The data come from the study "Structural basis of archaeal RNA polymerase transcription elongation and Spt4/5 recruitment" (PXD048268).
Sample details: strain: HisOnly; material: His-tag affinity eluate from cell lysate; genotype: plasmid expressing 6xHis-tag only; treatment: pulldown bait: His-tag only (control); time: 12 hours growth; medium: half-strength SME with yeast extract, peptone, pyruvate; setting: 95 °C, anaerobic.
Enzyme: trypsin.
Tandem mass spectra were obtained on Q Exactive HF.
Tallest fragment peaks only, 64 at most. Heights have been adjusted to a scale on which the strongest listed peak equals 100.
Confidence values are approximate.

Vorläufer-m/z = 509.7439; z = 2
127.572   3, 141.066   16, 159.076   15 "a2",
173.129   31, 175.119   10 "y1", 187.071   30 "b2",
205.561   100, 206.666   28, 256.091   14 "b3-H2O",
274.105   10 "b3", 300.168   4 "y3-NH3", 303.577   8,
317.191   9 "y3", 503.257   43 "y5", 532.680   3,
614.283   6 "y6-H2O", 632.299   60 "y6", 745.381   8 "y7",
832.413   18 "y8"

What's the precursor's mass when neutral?
1017.473 Da, i.e. (m/z − 1.00728) × 2.

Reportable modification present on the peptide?
The answer is no.

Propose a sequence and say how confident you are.
GESIEGEAAR - 99%

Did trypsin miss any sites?
Missed cleavages: none.